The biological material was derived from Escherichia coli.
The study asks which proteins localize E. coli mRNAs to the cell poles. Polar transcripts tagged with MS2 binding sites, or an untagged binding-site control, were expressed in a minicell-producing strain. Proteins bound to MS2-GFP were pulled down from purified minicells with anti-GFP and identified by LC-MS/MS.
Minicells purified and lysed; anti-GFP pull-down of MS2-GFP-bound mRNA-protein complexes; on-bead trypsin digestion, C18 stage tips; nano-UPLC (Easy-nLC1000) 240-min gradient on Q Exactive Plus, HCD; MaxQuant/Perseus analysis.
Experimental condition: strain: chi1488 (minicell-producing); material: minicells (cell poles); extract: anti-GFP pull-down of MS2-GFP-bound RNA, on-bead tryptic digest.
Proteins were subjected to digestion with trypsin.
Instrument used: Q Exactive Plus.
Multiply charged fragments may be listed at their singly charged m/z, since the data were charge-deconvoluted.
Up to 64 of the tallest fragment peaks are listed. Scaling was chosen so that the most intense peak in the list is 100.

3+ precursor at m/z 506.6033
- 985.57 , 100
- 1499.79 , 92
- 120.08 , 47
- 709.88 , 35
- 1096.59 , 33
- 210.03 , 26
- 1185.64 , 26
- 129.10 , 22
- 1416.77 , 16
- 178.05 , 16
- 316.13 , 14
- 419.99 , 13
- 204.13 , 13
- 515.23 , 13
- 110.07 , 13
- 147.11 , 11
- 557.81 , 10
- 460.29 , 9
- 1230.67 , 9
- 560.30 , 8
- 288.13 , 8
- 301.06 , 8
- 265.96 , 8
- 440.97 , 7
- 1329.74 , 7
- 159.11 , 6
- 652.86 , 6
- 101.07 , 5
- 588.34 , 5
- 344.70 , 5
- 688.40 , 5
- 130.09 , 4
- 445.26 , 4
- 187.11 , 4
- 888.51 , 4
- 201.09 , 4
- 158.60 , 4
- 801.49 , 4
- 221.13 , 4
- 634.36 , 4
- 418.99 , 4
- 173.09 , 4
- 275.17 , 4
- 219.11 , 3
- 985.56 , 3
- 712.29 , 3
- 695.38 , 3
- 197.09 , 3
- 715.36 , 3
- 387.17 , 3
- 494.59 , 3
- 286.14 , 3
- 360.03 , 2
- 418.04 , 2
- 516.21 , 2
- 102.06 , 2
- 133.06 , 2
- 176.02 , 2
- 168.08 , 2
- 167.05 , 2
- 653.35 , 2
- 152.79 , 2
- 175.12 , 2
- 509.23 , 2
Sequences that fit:
- QGFAEPSLKDAVAGK (almost certain, 99%)
Mods: none; Chemical formula: C67H108N18O22; Calculated mass: 1516.7886 Da; Precursor mass error: -0.3 ppm; Explained intensity: 51%; Protein: Glutamine--tRNA ligase (glnS, Q8X9H8); Species: Escherichia coli; Observed mass: 1516.788 Da; Residues whose order the peaks leave open: G2-F3, D10-V12
Ion assignments:
101.07 → a1
102.06 → immonium E
120.08 → immonium F
129.10 → y1-H2O
130.09 → y1-NH3
147.11 → y1
168.08 → b2-H2O
173.09 → internal AE-CO
187.11 → y2-NH3
201.09 → internal AE
204.13 → y2
219.11 → internal FA
275.17 → y3
286.14 → internal DAV
316.13 → b3-NH3
344.70 → y7^2
387.17 → b4-NH3
515.23 → b5-H2O
516.21 → b5-NH3
557.81 → y11^2
560.30 → y6
688.40 → y7
695.38 → y14^2
801.49 → y8
888.51 → y9
985.57 → y10
1096.59 → y11-H2O
1185.64 → y12